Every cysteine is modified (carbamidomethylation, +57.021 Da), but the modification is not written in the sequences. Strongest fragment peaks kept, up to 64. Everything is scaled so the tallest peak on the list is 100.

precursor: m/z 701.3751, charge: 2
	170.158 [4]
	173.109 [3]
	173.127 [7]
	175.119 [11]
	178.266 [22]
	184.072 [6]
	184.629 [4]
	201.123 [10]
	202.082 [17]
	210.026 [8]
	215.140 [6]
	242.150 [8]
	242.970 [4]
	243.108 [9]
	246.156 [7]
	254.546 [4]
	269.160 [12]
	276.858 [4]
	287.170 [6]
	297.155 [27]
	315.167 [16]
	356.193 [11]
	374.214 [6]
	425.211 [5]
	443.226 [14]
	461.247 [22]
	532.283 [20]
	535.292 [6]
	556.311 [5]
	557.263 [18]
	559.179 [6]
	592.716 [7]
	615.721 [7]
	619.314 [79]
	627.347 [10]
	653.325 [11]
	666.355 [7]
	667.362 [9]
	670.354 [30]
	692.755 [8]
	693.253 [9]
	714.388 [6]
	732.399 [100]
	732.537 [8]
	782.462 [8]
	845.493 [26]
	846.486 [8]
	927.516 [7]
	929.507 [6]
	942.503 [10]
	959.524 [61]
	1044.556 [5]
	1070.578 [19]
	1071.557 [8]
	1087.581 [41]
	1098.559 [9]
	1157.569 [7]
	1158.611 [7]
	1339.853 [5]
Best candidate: (+43.01)-ASLQNLLSASQAR
Confidence in the match: high, 85%
Other possibilities: other [very low, 15%]
Mods: carbamylation on the N-terminus
Theoretical neutral mass: 1400.7372 Da
Backbone bonds with an ion: 11 of 12
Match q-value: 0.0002
Protein match: Fumarylacetoacetase (Fah, P35505)
Protein positions: 83-95
Taxon: Mus musculus
Neutral mass: 1400.736 Da
Stretches of unproven order: A1-S2
Peak identities:
175.119,y1
246.156,y2
374.214,y3
461.247,y4
532.283,y5
619.314,y6
732.399,y7
845.493,y8
959.524,y9
1087.581,y10
202.082,b2
315.167,b3
443.226,b4
557.263,b5
670.354,b6
714.388,y7-H2O
942.503,y9-NH3
535.292,y10-H2O++
184.072,b2-H2O
297.155,b3-H2O
425.211,b4-H2O
653.325,b6-NH3
287.170,a3
173.127,internal-SL-CO
201.123,internal-SL
242.150,internal-LQ
243.108,internal-QN
356.193,internal-LQN

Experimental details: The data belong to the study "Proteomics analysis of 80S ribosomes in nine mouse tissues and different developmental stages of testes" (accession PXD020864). The sample was prepared from Mus musculus. Conditions of this sample: material: liver; time: adult; extract: 80S ribosome (monosome) proteins. Protein digestion was performed with trypsin. Instrument: Orbitrap Fusion Lumos (fragmentation by HCD).